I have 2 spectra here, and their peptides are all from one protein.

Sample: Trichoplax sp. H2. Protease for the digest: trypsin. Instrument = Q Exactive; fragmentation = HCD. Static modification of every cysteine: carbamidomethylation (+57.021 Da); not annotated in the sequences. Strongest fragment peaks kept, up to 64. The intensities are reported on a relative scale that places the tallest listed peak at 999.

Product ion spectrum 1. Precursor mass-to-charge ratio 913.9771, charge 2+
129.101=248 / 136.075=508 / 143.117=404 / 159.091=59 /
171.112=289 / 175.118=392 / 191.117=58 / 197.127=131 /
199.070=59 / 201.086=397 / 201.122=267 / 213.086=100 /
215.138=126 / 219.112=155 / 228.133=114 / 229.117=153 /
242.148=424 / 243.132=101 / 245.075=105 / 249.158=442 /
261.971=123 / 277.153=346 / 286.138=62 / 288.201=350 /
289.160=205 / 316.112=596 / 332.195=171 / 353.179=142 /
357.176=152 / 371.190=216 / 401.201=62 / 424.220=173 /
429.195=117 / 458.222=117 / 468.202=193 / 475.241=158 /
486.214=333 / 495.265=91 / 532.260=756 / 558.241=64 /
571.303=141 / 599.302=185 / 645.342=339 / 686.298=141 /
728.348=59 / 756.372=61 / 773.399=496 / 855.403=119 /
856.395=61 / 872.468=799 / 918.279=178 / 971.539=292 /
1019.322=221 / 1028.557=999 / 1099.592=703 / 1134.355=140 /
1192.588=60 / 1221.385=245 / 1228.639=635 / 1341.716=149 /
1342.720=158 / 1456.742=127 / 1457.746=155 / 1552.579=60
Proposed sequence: GIAEDIEAGVVQIGWNR
Posterior probability: 0.99
Also possible: n/a
What each peak is:
| m/z | ion |
|---|---|
| 143.117 | a2 |
| 159.091 | W immonium |
| 171.112 | b2 |
| 175.118 | y1 |
| 201.086 | AE internal |
| 201.122 | DI-CO internal |
| 215.138 | IE-CO internal |
| 228.133 | VQ internal |
| 229.117 | DI internal |
| 242.148 | b3 |
| 243.132 | IE internal |
| 245.075 | ED internal |
| 289.160 | y2 |
| 316.112 | AED internal |
| 353.179 | b4-H2O |
| 357.176 | EAGV internal |
| 371.190 | b4 |
| 429.195 | IAED internal |
| 458.222 | a5 |
| 468.202 | b5-H2O |
| 475.241 | y3 |
| 486.214 | b5 |
| 532.260 | y4 |
| 571.303 | a6 |
| 599.302 | b6 |
| 645.342 | y5 |
| 728.348 | b7 |
| 756.372 | y6-NH3 |
| 773.399 | y6 |
| 856.395 | b9 |
| 872.468 | y7 |
| 971.539 | y8 |
| 1028.557 | y9 |
| 1099.592 | y10 |
| 1228.639 | y11 |
| 1341.716 | y12 |
| 1342.720 | y12 iso1 |
| 1456.742 | y13 |
| 1457.746 | y13 iso1 |

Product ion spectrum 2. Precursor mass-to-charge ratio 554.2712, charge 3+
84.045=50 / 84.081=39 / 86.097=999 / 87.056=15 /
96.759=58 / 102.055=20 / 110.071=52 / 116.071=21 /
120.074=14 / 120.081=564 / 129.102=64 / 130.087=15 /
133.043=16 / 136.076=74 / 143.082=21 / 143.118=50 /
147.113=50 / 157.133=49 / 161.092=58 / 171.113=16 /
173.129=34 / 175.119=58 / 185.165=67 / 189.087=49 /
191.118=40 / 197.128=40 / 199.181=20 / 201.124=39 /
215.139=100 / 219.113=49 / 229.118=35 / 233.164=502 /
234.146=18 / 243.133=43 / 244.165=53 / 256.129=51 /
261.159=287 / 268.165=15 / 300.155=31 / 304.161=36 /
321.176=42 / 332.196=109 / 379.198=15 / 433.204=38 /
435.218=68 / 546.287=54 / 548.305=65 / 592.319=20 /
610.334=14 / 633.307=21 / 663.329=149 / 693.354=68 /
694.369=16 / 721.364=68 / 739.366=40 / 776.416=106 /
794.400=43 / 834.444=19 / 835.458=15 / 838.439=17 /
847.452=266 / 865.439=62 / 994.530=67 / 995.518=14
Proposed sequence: TSLVDCFVEQTHPK
Posterior probability: 0.99
Also possible: n/a
What each peak is:
| m/z | ion |
|---|---|
| 84.045 | E-H2O immonium |
| 84.081 | K-NH3 immonium |
| 86.097 | L/I immonium |
| 102.055 | E immonium |
| 110.071 | H immonium |
| 120.081 | F immonium |
| 129.102 | y1-H2O |
| 130.087 | y1-NH3 |
| 133.043 | C(cam) immonium |
| 147.113 | y1 |
| 161.092 | a2 |
| 189.087 | b2 |
| 191.118 | y3 2+ |
| 244.165 | y2 |
| 592.319 | y5-H2O |
| 610.334 | y5 |
| 721.364 | y6-H2O |
| 739.366 | y6 |
| 838.439 | y7 |
Probably mixed in: IFAIDINSSK (2+), giving y2 234.146, b2 261.159, y3 321.176, b3 332.196, y4 435.218, y5 548.305, y6 663.329, y7 776.416, y8 847.452

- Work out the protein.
  Tr-type G domain-containing protein (TRIADDRAFT_22861, B3RQS2, Trichoplax adhaerens).

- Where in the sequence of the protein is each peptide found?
  TSLVDCFVEQTHPK (143-156), GIAEDIEAGVVQIGWNR (696-712).

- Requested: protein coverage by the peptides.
  The sequence coverage is 31 of 968 residues, equal to 3%.